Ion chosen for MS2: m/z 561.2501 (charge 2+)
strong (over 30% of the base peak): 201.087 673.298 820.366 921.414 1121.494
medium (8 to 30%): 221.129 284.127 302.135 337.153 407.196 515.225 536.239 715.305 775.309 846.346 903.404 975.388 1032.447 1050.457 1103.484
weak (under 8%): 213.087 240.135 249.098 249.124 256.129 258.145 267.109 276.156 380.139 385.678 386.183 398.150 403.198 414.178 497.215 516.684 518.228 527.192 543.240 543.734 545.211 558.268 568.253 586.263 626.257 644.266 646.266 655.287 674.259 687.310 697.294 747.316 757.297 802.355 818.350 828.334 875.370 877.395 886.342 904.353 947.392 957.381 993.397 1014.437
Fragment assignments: 921.414 y7+ | 1121.494 prec+ | 673.298 y5+ | 820.366 y6+ | 201.087 b2+ | 1032.447 y8-H2O+ | 1050.457 y8+ | 536.239 y4+ | 975.388 b8+ | 903.404 y7-H2O+ | 715.305 b6+ | 284.127 b3-H2O+ | 302.135 b3+ | 221.129 int(TF-CO) | 846.346 b7+ | 407.196 y3+ | 515.225 int(ETFH) | 337.153 y5++ | 527.192 int(HEME) | 276.156 y2+ | 586.263 b5+ | 386.183 int(TFH) | 518.228 y4-H2O+ | 258.145 y2-H2O+ | 558.268 a5+ | 267.109 int(HE) | 414.178 int(FHE) | 655.287 y5-H2O+ | 947.392 a8+ | 957.381 b8-H2O+ | 380.139 int(HEM-H2O) | 697.294 b6-H2O+ | 828.334 b7-H2O+ | 249.124 int(TF) | 687.310 a6+ | 398.150 int(HEM) | 249.098 int(HE-H2O) | 802.355 y6-H2O+ | 568.253 b5-H2O+ | 818.350 a7+
Peptide candidates:
1. AETFHEMEK, probability 0.99
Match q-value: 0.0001; Taxon: Saccharomyces cerevisiae; Residues whose order the peaks leave open: none

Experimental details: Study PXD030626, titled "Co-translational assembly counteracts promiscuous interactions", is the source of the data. The analysed material came from Saccharomyces cerevisiae. Sample conditions: material: affinity pull-down eluate. The peptides come from proteins digested with trypsin. The data come from Orbitrap Fusion Lumos. Fragments with a clear isotope pattern were recalculated as singly charged ions.